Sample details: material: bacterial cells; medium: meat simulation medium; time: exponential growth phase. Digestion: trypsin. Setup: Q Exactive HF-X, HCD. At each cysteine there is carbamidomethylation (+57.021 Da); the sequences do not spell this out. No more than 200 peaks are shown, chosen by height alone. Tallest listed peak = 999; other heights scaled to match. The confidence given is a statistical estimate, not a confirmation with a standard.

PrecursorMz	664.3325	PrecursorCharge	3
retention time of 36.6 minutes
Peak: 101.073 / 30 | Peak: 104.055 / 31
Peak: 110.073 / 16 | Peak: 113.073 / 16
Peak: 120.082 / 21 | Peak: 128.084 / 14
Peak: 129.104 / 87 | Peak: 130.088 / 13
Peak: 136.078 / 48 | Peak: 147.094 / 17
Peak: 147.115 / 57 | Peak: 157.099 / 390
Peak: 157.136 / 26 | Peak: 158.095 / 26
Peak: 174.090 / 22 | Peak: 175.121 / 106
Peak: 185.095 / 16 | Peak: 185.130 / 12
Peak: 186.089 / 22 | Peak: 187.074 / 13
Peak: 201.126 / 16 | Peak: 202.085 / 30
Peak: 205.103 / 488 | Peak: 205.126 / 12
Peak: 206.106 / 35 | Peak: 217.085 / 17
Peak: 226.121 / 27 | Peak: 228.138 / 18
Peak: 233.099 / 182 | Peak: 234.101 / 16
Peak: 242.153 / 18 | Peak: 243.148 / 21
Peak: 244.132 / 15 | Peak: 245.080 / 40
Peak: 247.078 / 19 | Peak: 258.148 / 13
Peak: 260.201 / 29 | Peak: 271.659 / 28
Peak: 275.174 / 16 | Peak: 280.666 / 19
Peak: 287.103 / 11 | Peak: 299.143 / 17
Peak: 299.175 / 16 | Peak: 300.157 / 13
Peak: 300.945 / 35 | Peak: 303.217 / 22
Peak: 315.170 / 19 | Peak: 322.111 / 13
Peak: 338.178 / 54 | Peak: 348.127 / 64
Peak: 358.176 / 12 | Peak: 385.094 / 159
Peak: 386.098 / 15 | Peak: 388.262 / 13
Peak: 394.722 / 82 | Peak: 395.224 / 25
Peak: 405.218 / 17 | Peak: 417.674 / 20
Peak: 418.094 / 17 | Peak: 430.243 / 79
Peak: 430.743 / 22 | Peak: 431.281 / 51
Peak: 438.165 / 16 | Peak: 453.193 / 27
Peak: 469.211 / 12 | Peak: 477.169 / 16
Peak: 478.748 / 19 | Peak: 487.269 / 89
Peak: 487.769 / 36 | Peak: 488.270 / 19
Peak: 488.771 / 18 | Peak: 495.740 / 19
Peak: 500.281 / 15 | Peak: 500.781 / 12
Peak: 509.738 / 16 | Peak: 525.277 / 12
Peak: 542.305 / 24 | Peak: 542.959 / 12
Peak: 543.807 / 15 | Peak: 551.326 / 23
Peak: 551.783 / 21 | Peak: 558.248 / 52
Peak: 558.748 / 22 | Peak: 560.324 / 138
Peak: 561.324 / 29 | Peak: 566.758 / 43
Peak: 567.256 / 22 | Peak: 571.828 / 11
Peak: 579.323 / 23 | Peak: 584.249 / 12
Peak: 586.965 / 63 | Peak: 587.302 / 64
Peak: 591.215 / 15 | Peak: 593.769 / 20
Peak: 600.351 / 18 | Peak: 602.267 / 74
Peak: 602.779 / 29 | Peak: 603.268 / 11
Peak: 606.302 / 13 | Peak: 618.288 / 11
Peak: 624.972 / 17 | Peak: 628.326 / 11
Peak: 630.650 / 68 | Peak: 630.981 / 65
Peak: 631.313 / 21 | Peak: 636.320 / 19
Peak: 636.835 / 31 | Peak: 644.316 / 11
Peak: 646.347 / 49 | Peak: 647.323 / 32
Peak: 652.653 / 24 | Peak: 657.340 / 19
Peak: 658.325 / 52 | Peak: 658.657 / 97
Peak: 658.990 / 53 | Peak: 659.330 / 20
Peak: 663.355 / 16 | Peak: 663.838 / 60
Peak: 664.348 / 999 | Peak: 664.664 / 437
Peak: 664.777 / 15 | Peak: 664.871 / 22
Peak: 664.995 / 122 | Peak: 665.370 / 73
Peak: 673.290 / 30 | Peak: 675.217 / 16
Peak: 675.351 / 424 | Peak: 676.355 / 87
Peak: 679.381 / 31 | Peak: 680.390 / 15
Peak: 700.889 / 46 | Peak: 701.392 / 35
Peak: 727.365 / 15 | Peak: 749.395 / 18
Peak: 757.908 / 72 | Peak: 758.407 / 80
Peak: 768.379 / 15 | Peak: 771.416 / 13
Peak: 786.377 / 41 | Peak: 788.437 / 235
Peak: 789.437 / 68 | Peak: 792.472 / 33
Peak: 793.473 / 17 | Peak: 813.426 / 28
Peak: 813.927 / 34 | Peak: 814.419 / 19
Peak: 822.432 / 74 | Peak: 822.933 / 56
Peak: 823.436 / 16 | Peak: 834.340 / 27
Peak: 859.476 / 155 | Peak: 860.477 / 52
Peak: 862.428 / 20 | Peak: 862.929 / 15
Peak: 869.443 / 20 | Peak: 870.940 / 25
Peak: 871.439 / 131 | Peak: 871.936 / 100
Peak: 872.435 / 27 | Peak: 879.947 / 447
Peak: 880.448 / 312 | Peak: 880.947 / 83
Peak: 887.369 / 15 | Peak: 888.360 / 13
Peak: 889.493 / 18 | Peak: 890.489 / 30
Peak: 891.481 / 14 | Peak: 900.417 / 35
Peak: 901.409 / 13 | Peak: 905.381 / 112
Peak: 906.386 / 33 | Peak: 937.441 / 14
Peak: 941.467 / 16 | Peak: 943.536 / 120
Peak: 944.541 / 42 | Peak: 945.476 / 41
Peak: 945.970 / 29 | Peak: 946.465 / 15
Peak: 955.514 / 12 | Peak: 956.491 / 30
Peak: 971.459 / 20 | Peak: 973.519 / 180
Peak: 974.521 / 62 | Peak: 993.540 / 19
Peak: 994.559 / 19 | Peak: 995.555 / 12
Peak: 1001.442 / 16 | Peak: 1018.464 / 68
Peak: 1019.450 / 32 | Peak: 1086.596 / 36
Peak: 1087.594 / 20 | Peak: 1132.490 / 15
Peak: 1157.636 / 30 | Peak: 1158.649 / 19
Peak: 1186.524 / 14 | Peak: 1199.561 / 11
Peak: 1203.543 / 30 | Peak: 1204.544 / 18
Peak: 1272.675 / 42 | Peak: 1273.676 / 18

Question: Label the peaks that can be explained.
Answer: y1 at 175.121, y2 at 303.217, y3 at 431.281, y4 at 560.324, y4²⁺ at 280.666, y5 at 675.351, y5²⁺ at 338.178, y6 at 788.437, y6²⁺ at 394.722, y7 at 859.476, y7²⁺ at 430.243, y8 at 973.519, y8²⁺ at 487.269, y9 at 1086.596, y9²⁺ at 543.807, y10 at 1157.636, y10²⁺ at 579.323, y11 at 1272.675, y11²⁺ at 636.835, y12²⁺ at 700.889, y13²⁺ at 757.908, y14²⁺ at 822.432, y15²⁺ at 879.947, y15³⁺ at 586.965, y16²⁺ at 945.476, y16³⁺ at 630.650, b2 at 233.099, b3 at 348.127, b4 at 477.169, b5 at 591.215, b7 at 834.340, b7²⁺ at 417.674, b8 at 905.381, b8²⁺ at 453.193, b9 at 1018.464, b9²⁺ at 509.738, b10²⁺ at 566.758, b11 at 1203.543, y1-NH3 at 158.095, y4-H2O at 542.305, y4-H2O²⁺ at 271.659, y5-H2O at 657.340, y6-NH3 at 771.416, y8-H2O at 955.514, y8-NH3 at 956.491, y8-NH3²⁺ at 478.748, y11-NH3²⁺ at 628.326, y13-NH3²⁺ at 749.395, y14-H2O²⁺ at 813.426, y14-NH3²⁺ at 813.927, y15-H2O²⁺ at 870.940, y15-NH3²⁺ at 871.439, b8-H2O at 887.369, b8-NH3 at 888.360, b9-NH3 at 1001.442, b10-NH3²⁺ at 558.248, b11-NH3 at 1186.524, b11-NH3²⁺ at 593.769, b16-NH3²⁺ at 900.417, a2 at 205.103, precursor-H2O³⁺ at 658.325, precursor-NH3³⁺ at 658.657, int. AL-CO at 157.136, int. AL at 185.130, int. NA at 186.089, int. DA at 187.074, int. DE-CO at 217.085, int. LN at 228.138, int. NK at 243.148, int. KD at 244.132, int. DE at 245.080, int. MD at 247.078, int. ALN at 299.175, int. DAL at 300.157, int. KDA at 315.170, int. NKD at 358.176, immonium Q at 101.073, immonium M at 104.055, a2 M+1 at 206.106, b2 M+1 at 234.101, y6²⁺ M+1 at 395.224, y7²⁺ M+1 at 430.743, y8²⁺ M+1 at 487.769, y8²⁺ M+2 at 488.270, y8²⁺ M+3 at 488.771, b10-NH3²⁺ M+1 at 558.748, y4 M+1 at 561.324, b10²⁺ M+1 at 567.256, y15³⁺ M+1 at 587.302, y16³⁺ M+1 at 630.981, y16³⁺ M+2 at 631.313, precursor-NH3³⁺ M+1 at 658.990, precursor-NH3³⁺ M+2 at 659.330, y5 M+1 at 676.355, y12²⁺ M+1 at 701.392, y13²⁺ M+1 at 758.407, y6 M+1 at 789.437, y14²⁺ M+1 at 822.933, y14²⁺ M+2 at 823.436, y7 M+1 at 860.477, y15-NH3²⁺ M+1 at 871.936, y15-NH3²⁺ M+2 at 872.435, y15²⁺ M+1 at 880.448, y15²⁺ M+2 at 880.947, b8 M+1 at 906.386, y16²⁺ M+1 at 945.970, y16²⁺ M+2 at 946.465, y8 M+1 at 974.521, y9 M+1 at 1087.594, y10 M+1 at 1158.649, b11 M+1 at 1204.544, y11 M+1 at 1273.676

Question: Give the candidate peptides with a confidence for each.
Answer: TMDENKDALNALDEQKR (high, 99%)